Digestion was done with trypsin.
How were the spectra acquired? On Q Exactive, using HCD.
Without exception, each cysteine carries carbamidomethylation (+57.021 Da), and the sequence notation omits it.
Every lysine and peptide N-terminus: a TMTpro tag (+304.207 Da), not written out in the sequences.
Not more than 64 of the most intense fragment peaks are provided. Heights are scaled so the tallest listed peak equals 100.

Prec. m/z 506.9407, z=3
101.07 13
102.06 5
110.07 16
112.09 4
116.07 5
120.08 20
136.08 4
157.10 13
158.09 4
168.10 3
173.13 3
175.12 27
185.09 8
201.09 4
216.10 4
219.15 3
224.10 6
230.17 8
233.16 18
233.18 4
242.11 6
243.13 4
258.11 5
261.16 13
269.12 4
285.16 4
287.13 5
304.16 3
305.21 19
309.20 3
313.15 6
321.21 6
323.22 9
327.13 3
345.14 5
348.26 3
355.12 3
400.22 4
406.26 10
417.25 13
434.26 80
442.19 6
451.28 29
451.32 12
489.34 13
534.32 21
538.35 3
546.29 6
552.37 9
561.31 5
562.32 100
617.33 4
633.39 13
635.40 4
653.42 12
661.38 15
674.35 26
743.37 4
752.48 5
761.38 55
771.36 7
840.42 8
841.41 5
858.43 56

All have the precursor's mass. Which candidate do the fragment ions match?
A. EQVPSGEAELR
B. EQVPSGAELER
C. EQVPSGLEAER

Option B. Count the b and y ions that match: 9 for A, 11 for B and 9 for C.

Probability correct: 0.99
Ion assignments: imm. Q (101.07); imm. E (102.06); imm. R-NH3 (112.09); internal-PS-CO (157.10); y_1-NH3 (158.09); y_1 (175.12); internal-PS (185.09); internal-AE (201.09); internal-SGA (216.10); internal-PSG-H2O (224.10); internal-PSG (242.11); internal-EL (243.13); internal-GAE (258.11); y_2-NH3 (287.13); y_2 (304.16); cleaved tag (305.21); internal-PSGA (313.15); internal-SGAE (345.14); y_3-NH3 (400.22); a_1 (406.26); y_3 (417.25); b_1 (434.26); internal-PSGAE (442.19); a_2 (534.32); y_4 (546.29); b_2 (562.32); y_5 (617.33); a_3 (633.39); b_3 (661.38); y_6 (674.35); y_7-H2O (743.37); y_7 (761.38); y_8-H2O (840.42); y_8-NH3 (841.41); y_8 (858.43)